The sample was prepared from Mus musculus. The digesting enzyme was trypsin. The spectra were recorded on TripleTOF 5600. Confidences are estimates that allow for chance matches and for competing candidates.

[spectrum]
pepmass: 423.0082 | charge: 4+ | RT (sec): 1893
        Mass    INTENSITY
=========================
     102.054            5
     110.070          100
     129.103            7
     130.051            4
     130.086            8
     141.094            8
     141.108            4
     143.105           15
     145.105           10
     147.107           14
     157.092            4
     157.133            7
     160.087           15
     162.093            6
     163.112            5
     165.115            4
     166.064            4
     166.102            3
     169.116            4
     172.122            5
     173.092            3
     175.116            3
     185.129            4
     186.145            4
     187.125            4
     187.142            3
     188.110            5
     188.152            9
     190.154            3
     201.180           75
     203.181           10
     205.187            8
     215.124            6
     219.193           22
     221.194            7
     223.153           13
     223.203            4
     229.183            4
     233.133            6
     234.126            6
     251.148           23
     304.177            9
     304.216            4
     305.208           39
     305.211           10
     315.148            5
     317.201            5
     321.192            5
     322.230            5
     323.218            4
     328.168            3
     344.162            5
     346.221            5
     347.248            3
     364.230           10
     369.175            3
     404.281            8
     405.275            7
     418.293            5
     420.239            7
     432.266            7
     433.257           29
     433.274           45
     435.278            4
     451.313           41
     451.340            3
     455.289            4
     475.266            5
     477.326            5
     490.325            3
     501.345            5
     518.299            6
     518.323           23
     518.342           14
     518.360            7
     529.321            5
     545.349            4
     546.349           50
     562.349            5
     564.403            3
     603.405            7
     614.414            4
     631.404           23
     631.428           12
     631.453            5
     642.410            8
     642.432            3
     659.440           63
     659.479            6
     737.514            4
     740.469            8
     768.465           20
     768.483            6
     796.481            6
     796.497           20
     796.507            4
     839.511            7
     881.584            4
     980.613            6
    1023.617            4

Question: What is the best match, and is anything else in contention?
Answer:
#1 (+304.21)-QLLHLAEEK(+304.21) (99%)

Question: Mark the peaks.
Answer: 451.313 = y1, 433.274 = b1, 546.349 = b2, 659.440 = b3, 796.497 = b4, 455.289 = b5^2, 980.613 = b6, 562.349 = y2-H2O, 529.321 = b2-NH3, 642.410 = b3-NH3, 405.275 = a1, 518.360 = a2, 631.453 = a3, 364.230 = internal-LLH, 102.054 = E immonium, 110.070 = H immonium, 305.211 = cleaved tag

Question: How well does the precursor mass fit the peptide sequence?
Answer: Calc. m/z 423.0093, error -2.7 ppm.